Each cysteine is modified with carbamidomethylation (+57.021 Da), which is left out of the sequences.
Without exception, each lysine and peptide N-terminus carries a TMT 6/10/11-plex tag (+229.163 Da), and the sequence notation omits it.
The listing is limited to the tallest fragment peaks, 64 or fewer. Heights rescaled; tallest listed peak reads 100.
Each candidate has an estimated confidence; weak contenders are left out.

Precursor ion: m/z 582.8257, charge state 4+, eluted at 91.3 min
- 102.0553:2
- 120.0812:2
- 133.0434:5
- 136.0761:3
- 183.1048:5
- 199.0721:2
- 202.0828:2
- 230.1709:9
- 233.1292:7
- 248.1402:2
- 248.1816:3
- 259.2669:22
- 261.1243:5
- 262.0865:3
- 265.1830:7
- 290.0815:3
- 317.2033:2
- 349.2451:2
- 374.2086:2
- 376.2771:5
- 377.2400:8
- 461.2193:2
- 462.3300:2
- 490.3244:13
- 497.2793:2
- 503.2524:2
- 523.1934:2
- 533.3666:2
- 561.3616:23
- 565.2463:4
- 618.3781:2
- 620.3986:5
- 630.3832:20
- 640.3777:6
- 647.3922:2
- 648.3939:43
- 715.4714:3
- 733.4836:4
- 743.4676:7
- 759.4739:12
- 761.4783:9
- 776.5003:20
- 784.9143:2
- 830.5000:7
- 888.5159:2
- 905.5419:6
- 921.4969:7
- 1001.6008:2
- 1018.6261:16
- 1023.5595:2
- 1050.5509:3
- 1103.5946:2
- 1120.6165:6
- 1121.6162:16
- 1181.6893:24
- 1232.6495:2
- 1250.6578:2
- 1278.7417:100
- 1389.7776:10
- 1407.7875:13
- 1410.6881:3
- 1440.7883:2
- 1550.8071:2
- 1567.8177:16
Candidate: FLASICEPYLEPFRK [99%]
Monoisotopic mass: 2327.2754 Da
Mass error: -0.7 ppm
Explained intensity: 77%
Protein: Uncharacterized membrane protein YlmG (ylmG, O31729)
Position in protein: 41-55
Measured neutral mass: 2327.274 Da
Peaks accounted for: 102.0553: imm. E, 120.0812: imm. F, 133.0434: imm. C(cam), 136.0761: imm. Y, 230.1709: intact tag, 233.1292: internal-PY-CO, 261.1243: internal-PY, 262.0865: internal-CE-CO, 290.0815: internal-CE, 349.2451: a1, 374.2086: internal-PYL, 376.2771: y1, 377.2400: b1, 462.3300: a2, 490.3244: b2, 503.2524: internal-EPYL, 533.3666: a3, 561.3616: b3, 620.3986: a4, 630.3832: b4-H2O, 648.3939: b4, 733.4836: a5, 743.4676: b5-H2O, 759.4739: y4-NH3, 761.4783: b5, 776.5003: y4, 888.5159: y5-NH3, 905.5419: y5, 1001.6008: y6-NH3, 1018.6261: y6, 1050.5509: b7, 1181.6893: y7, 1278.7417: y8, 1389.7776: y9-H2O, 1407.7875: y9, 1567.8177: y10

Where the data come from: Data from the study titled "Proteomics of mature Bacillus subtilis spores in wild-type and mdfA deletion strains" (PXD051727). In terms of species, the sample is from Bacillus subtilis PY79. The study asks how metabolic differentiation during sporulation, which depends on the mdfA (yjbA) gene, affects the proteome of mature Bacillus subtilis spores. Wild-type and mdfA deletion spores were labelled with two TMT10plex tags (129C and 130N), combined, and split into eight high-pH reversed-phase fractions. Sample details: strain: PY79; material: mature spores; extract: high pH reversed-phase peptide fraction; fraction: 7. Proteins were subjected to digestion with trypsin. Acquisition instrument: Orbitrap Fusion.